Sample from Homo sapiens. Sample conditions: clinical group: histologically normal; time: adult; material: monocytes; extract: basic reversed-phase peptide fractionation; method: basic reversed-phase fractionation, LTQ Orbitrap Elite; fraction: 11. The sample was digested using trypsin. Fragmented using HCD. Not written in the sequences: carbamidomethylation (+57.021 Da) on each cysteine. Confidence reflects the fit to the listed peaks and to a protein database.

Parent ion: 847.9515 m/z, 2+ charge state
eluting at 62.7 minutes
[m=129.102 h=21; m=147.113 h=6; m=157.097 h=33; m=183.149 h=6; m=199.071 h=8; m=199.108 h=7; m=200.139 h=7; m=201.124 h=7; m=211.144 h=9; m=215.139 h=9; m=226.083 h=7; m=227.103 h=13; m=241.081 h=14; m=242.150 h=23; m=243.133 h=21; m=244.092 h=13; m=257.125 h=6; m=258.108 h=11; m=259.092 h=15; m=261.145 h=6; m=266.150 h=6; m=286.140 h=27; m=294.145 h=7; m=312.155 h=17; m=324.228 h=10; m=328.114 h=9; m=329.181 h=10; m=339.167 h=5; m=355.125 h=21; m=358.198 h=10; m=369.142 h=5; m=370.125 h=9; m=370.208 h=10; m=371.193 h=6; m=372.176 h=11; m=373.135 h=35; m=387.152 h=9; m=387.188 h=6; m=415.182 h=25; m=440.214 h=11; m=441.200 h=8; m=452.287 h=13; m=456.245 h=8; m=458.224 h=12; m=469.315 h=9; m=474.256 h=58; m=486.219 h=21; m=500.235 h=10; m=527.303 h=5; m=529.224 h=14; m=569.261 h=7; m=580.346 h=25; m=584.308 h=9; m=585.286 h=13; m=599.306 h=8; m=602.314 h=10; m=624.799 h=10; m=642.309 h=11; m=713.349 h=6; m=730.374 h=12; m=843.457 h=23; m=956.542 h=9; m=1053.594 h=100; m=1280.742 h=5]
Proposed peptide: [+43.0058]-LEENLPILQQPTEK
ID confidence: 0.99
Elemental formula: C74H123N19O26
Theoretical neutral mass: 1693.8887 Da
Share of listed intensity explained: 70%
Source protein: Perilipin-3 (PLIN3, O60664)
Order not shown by the fragments: P11-E13
Fragment assignments: y1 = 147.113 | y4 = 474.256 | y5 = 602.314 | y6 = 730.374 | y7 = 843.457 | y8 = 956.542 | y9 = 1053.594 | y9++ = 527.303 | b1 = 157.097 | b2 = 286.140 | b3 = 415.182 | b4 = 529.224 | b5 = 642.309 | y4-H2O = 456.245 | y5-H2O = 584.308 | y5-NH3 = 585.286 | y6-NH3 = 713.349 | a1 = 129.102 | a3 = 387.188 | int LP-CO = 183.149 | int PT = 199.108 | int LP = 211.144 | int EN-H2O = 226.083 | int EE-H2O = 241.081 | int LQ = 242.150 | int EN = 244.092 | int QQ = 257.125 | int EE = 259.092 | int LPI = 324.228 | int EEN-H2O = 355.125 | int LQQ = 370.208 | int EEN = 373.135 | int PILQ = 452.287 | int EENL = 486.219 | int PILQQ = 580.346